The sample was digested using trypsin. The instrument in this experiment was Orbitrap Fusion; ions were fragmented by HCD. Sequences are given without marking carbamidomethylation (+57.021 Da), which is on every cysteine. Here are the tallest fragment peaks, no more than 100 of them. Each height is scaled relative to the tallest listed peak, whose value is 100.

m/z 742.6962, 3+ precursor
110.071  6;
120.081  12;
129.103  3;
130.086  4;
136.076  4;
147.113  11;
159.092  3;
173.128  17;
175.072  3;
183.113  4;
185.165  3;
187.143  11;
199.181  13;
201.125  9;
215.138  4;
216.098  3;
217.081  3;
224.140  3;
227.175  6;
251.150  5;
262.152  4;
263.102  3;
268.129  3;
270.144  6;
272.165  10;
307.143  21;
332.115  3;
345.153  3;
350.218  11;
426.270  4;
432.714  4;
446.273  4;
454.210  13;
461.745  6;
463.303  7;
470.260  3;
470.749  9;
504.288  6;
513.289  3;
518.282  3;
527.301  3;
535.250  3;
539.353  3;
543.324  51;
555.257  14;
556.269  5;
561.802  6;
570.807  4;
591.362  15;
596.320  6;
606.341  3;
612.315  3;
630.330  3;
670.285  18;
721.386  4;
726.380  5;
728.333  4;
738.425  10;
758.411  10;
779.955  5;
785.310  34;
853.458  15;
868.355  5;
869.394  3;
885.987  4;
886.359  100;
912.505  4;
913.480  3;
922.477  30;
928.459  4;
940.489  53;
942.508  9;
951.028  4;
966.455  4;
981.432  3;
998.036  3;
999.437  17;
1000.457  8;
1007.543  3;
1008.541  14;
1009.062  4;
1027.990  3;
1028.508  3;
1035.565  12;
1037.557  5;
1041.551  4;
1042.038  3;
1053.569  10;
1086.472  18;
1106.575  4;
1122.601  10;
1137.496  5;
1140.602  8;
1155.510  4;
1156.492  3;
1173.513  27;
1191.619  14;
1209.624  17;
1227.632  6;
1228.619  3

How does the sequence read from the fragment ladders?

Taking the precursor at m/z 742.6962 with its charge of 3+, we get a neutral mass of 2225.067 Da.

y ladder as read from the C-terminus, with water plus a proton (19.018) as the base:
y1 147.113: +128.095 = K
y2 307.143: +160.030 = C(+57.02)
y3 454.210: +147.067 = F
y4 555.257: +101.047 = T
y5 670.285: +115.028 = D
y6 785.310: +115.025 = D
y7 886.359: +101.049 = T
y8 999.437: +113.078 = L/I
y9 1086.472: +87.035 = S
y10 1173.513: +87.041 = S
Gap between the last y ion and the whole peptide (MH+): 1052.56 = an open gap

b series, read from the N-terminus, beginning at a proton (1.007):
b ion 350.218: +349.211 = an open gap
b ion 463.303: +113.085 = L/I
b ion 591.362: +128.059 = Q
b ion 738.425: +147.063 = F
b ion 853.458: +115.033 = a gap consistent with D
b ion 940.489: +87.031 = S
b ion 1053.569: +113.080 = L/I
b ion 1140.602: +87.033 = S
b ion 1227.632: +87.030 = S

Putting the steps together: (349.211 Da)LQF(115.033 Da)SLSSLTDDTFCK. This is not a full sequence. I and L are not distinguished.

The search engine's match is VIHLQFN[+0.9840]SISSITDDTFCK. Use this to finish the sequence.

VIH weighs 349.211, for the gap of 349.211.
N[+0.9840] weighs 115.027, for the gap of 115.033.
Whole peptide: calculated 2225.067 Da, measured 2225.067.

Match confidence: 99%
Annotation: {"imm. H": 110.071, "imm. F": 120.081, "y1-H2O": 129.103, "y1-NH3": 130.086, "y1": 147.113, "int SS": 175.072, "a2": 185.165, "int IT-CO": 187.143, "int IT": 215.138, "int TD": 217.081, "int IH": 251.150, "int FN[+0.9840]": 263.102, "y2": 307.143, "b3": 350.218, "y3": 454.210, "b8-H2O 2+": 461.745, "b4": 463.303, "b8 2+": 470.749, "b9-H2O 2+": 518.282, "y4": 555.257, "b10-H2O 2+": 561.802, "b10 2+": 570.807, "b5": 591.362, "y5": 670.285, "b13 2+": 721.386, "b6": 738.425, "y6": 785.310, "b7": 853.458, "y7-H2O": 868.355, "y7": 886.359, "b8-H2O": 922.477, "b8": 940.489, "y8-H2O": 981.432, "y8": 999.437, "b9-H2O": 1035.565, "b9": 1053.569, "y9": 1086.472, "b10-H2O": 1122.601, "b10": 1140.602, "y10-H2O": 1155.510, "y10-NH3": 1156.492, "y10": 1173.513, "b11-H2O": 1209.624, "b11": 1227.632}